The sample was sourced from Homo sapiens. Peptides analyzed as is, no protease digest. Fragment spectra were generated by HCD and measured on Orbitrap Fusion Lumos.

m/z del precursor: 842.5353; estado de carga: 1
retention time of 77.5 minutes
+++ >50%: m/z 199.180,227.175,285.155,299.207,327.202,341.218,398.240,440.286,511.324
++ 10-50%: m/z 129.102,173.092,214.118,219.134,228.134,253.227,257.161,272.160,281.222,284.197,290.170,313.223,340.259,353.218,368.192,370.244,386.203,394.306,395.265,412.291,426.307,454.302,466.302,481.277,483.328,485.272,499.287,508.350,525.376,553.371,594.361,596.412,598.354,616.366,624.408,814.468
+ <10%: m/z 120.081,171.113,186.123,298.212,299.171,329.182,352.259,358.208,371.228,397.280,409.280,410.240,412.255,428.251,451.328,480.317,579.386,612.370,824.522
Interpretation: IIIGGVATV (confidence 99%)
PTMs: none; Precursor error: +0.9 ppm; From protein: Selenide, water dikinase 2 (SEPHS2, Q99611); Residues: 221-229; Protein's organism: Homo sapiens; Measured neutral mass: 841.528 Da
Fragment ions:
  199.180 a(2)
  214.118 internal GGV
  219.134 y(2)
  227.175 b(2)
  228.134 internal IGG
  272.160 y(3)-H2O
  284.197 internal IIG
  285.155 internal GGVA
  290.170 y(3)
  327.202 internal IGGV
  329.182 internal GVAT
  340.259 b(3)
  341.218 internal IIGG
  371.228 y(4)-H2O
  397.280 b(4)
  426.307 a(5)
  428.251 y(5)-H2O
  454.302 b(5)
  485.272 y(6)-H2O
  525.376 a(6)
  553.371 b(6)
  596.412 a(7)
  598.354 y(7)-H2O
  616.366 y(7)
  624.408 b(7)
  824.522 precursor-H2O